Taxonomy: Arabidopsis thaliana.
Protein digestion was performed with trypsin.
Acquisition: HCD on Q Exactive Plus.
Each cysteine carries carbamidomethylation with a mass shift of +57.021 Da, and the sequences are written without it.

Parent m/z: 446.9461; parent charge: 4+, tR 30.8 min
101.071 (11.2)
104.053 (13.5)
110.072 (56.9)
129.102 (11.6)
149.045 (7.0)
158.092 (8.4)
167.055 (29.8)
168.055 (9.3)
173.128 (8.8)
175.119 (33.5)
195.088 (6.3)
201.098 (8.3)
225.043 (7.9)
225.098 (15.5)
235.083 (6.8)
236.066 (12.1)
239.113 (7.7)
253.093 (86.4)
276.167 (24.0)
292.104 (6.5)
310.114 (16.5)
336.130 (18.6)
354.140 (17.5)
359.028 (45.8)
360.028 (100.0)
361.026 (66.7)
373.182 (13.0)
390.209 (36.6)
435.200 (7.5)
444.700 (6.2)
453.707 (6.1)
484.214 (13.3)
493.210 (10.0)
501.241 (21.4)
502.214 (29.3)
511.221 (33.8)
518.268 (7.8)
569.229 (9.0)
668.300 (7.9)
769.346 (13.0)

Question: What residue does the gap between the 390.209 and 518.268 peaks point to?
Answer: The interval measures 128.059 and matches glutamine (Q), residue mass 128.059.

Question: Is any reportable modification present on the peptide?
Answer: No, there is none to report.

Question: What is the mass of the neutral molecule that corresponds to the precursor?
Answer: (m/z − 1.00728) × 4 = 1783.755 Da.

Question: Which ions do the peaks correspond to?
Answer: 175.119 [y1]; 276.167 [y2]; 390.209 [y3]; 518.268 [y4]; 253.093 [b2]; 354.140 [b3]; 453.707 [b9^2]; 511.221 [b10^2]; 158.092 [y1-NH3]; 373.182 [y3-NH3]; 501.241 [y4-NH3]; 235.083 [b2-H2O]; 336.130 [b3-H2O]; 435.200 [b4-H2O]; 444.700 [b9-H2O^2]; 502.214 [b10-H2O^2]; 225.098 [a2]; 195.088 [int HG]; 239.113 [int HT]; 310.114 [int HGD]; 101.071 [imm Q]; 104.053 [imm M]; 110.072 [imm H]

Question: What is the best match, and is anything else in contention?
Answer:
- DHTVSATHGDMDQNTR | near certain, 99%

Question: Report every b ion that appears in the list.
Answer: b2, b3, b9 and b10.

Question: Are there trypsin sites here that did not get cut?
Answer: None present.